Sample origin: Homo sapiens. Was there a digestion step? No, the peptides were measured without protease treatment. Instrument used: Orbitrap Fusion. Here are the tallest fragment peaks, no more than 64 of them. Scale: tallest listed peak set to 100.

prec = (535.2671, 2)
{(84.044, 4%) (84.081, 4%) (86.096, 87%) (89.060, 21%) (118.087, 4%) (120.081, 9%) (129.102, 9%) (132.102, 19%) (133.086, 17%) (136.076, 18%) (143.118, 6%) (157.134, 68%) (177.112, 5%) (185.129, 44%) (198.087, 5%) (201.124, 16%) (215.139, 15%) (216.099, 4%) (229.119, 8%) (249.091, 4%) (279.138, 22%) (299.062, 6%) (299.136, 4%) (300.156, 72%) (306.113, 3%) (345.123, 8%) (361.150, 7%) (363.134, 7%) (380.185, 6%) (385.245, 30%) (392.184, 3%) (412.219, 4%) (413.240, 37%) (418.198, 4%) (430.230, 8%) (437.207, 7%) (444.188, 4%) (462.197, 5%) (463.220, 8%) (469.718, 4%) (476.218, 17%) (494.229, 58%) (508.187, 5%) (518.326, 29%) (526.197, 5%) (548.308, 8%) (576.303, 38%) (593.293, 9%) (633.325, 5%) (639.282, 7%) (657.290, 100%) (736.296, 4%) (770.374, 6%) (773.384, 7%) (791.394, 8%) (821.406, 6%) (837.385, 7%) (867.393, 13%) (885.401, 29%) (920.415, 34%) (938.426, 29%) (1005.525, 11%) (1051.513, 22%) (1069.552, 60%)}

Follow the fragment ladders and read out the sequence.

In neutral form, the 2+ precursor at m/z 535.2671 has a mass of 1068.520 Da.

The y ladder begins at 19.018 (water plus a proton) and is read from the C-terminus:
y1 132.102: +113.084 = L/I
y2 279.138: +147.036 = M(+15.99)
y3 380.185: +101.047 = T
y4 437.207: +57.022 = G
y5 494.229: +57.022 = G
y6 657.290: +163.061 = Y
y7 770.374: +113.084 = L/I
y8 885.401: +115.027 = D
Step from the last y ion to MH+: 184.13 = possibly A + L/I

Starting from a proton (1.007), the b series reads from the N-terminus:
b2 185.129: +184.122 = possibly A + L/I
b3 300.156: +115.027 = D
b4 413.240: +113.084 = L/I
b5 576.303: +163.063 = Y
b6 633.325: +57.022 = G
b8 791.394: +158.069 = possibly A + S, or G + T
b9 938.426: +147.032 = M(+15.99)
From the final b ion to the full peptide (MH+, water subtracted): 113.09 = L/I

Combined: [184.122]DLYGGTM(+15.99)L. These steps give only the mass of each gap. Read L as L or I.

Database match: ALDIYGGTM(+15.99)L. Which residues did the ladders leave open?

- AL: calculated 184.121, observed 184.122
The whole peptide comes to 1068.516 Da, against 1068.520 measured.

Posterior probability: 99%
Annotation: 132.10 (y1 +L), 279.14 (y2 +M(+15.99)), 380.19 (y3 +T), 437.21 (y4 +G), 494.23 (y5 +G), 657.29 (y6 +Y), 770.37 (y7 +I), 885.40 (y8 +D), 185.13 (b2 +AL), 300.16 (b3 +D), 413.24 (b4 +I), 576.30 (b5 +Y), 633.33 (b6 +G), 791.39 (b8 +GT), 938.43 (b9 +M(+15.99)), 215.14 (y2-CH4SO), 430.23 (y5-CH4SO), 476.22 (y5-H2O), 593.29 (y6-CH4SO), 639.28 (y6-H2O), 821.41 (y8-CH4SO), 867.39 (y8-H2O), 773.38 (b8-H2O), 920.42 (b9-H2O), 157.13 (a2), 385.25 (a4), 548.31 (a5), 198.09 (int GGT-H2O), 201.12 (int LD-CO), 216.10 (int GGT), 229.12 (int LD), 249.09 (int TM(+15.99)), 306.11 (int GTM(+15.99)), 363.13 (int GGTM(+15.99)), 392.18 (int DIY), 86.10 (imm L/I), 136.08 (imm Y)